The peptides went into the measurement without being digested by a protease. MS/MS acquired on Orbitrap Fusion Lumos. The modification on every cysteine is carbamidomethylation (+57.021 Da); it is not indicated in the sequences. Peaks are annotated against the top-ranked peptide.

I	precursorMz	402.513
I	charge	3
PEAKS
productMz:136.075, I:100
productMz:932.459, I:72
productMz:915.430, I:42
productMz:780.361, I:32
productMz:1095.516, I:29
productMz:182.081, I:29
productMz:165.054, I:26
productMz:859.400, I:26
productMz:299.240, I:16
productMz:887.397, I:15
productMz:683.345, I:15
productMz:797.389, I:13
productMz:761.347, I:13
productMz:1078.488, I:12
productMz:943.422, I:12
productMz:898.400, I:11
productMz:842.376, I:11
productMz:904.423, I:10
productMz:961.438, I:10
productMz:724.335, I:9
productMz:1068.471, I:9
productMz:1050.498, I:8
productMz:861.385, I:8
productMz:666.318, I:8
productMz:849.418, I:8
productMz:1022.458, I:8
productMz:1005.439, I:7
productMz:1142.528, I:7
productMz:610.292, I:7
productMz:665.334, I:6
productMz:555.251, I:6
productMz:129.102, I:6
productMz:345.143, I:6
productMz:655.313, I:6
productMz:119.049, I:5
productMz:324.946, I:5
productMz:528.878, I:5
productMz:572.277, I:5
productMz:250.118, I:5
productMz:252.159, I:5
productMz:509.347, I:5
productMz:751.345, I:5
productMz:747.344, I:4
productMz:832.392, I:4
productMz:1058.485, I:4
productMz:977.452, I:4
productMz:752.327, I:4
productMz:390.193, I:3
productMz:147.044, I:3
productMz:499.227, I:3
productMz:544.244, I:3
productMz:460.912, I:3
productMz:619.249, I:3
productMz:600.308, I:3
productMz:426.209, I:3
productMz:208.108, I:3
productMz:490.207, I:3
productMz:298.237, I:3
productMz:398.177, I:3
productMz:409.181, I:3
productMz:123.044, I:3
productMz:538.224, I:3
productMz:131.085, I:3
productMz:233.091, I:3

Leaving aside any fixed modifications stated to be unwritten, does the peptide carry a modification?
Yes, specifically oxidation on M1.

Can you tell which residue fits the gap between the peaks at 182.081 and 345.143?
Measured gap 163.062 versus residue mass 163.063: a match to tyrosine (Y).

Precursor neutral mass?
Computed: 1204.517 Da. Method: (m/z − 1.00728) × 3.

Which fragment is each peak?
{"imm(Y)": 136.075, "y1": 182.081, "y2": 345.143, "b4-CH4SO": 426.209, "b4": 490.207, "b5-CH4SO": 555.251, "b5": 619.249, "b6-CH4SO": 683.345, "b6": 747.344, "b7-CH4SO": 797.389, "b7": 861.385, "y8": 1058.485}

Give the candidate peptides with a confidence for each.
1. M(+15.99)ARDEKNYY | 99%